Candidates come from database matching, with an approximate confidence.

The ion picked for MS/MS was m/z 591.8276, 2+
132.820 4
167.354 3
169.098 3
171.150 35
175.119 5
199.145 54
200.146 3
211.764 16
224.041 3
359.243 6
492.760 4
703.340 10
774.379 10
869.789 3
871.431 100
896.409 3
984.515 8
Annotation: y8 at 871.431, b2 at 199.145, a2 at 171.150, y6 at 703.340, y7 at 774.379, y9 at 984.515, y3 at 359.243, y1 at 175.119, y9(2+) at 492.760, b2+i at 200.146, int. PA at 169.098
Best candidate: VVIPANDDAIR
Estimated confidence: 99%
Mass error: +0.2 ppm; Backbone bonds with an ion: 6 of 10; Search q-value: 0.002; Protein match: Small ribosomal subunit protein uS2 (rpsB, P21464); Protein positions: 198-208; Precursor neutral mass: 1181.641 Da; Order taken from the database: N6-D8, A9-I10

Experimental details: Source organism: Bacillus subtilis subsp. subtilis str. 168. Proteins were subjected to digestion with trypsin. Data were collected on Q Exactive.